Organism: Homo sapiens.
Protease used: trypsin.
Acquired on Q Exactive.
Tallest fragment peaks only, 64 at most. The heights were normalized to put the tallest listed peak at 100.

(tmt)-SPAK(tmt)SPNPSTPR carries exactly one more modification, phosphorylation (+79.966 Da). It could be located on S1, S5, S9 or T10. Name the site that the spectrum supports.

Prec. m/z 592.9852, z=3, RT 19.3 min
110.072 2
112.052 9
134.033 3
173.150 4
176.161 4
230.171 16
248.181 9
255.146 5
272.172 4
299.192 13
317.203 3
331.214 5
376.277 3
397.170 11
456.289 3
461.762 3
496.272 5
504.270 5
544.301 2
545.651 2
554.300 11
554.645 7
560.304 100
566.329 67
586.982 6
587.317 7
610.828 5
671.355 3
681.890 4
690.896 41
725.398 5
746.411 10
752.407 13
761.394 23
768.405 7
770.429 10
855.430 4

b1 at 397.170, y11²⁺ at 690.896 and y8 at 855.430 can be explained by S1 but not by S5. Agreement with b1 at 397.170, y11²⁺ at 690.896 and y7 at 768.405 is found for S1 but not for S9. b1 at 397.170, y11²⁺ at 690.896 and y7 at 768.405: consistent with S1, not with T10. The modified site is S1, giving (tmt)-S(ph)PAK(tmt)SPNPSTPR.

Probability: 99%
Fragment assignments: cleaved tag at 230.171; y2-NH3 at 255.146; y2 at 272.172; b1 at 397.170; b5-H3PO4²⁺ at 456.289; b4²⁺ at 461.762; b5-H2O²⁺ at 496.272; precursor-H2O³⁺ at 586.982; precursor-NH3³⁺ at 587.317; b7²⁺ at 610.828; y6 at 671.355; y11-H2O²⁺ at 681.890; y11²⁺ at 690.896; y7 at 768.405; y8 at 855.430